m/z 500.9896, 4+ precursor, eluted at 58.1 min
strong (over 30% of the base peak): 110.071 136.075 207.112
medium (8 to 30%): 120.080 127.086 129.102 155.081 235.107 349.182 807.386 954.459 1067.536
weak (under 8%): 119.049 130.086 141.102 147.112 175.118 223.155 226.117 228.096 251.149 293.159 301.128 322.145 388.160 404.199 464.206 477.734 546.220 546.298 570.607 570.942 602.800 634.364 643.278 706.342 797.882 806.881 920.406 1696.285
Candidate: AYGPGTSYHIFTGK[Carbamidomethyl]DSSR (confidence 0.75)
Measured neutral mass: 1999.929 Da
Peak annotations: 136.075: imm Y, 207.112: a2+, 110.071: imm H, 127.086: int. GP-CO, 807.386: y7+, 155.081: int. GP, 954.459: y8+, 120.080: imm F, 349.182: y3+, 1067.536: y9+, 235.107: b2+, 602.800: y10++, 175.118: y1+, 464.206: y4+, 706.342: y6+, 223.155: int. HI-CO, 388.160: int. SYH, 251.149: int. HI, 570.942: y15+++ isotope, 643.278: int. PGTSYH, 806.881: y14++, 477.734: y8++, 404.199: y7++, 797.882: y14-H2O++, 301.128: int. YH, 570.607: y15+++

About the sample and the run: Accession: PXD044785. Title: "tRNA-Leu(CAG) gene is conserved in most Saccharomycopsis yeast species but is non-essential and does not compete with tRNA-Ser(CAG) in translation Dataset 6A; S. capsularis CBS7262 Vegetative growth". The material is from Saccharomycopsis capsularis. The sample: strain: CBS7262; material: cells; time: vegetative growth, 3 days; medium: YPD agar. Proteolysis: trypsin. How were the spectra acquired? On Q Exactive, using HCD.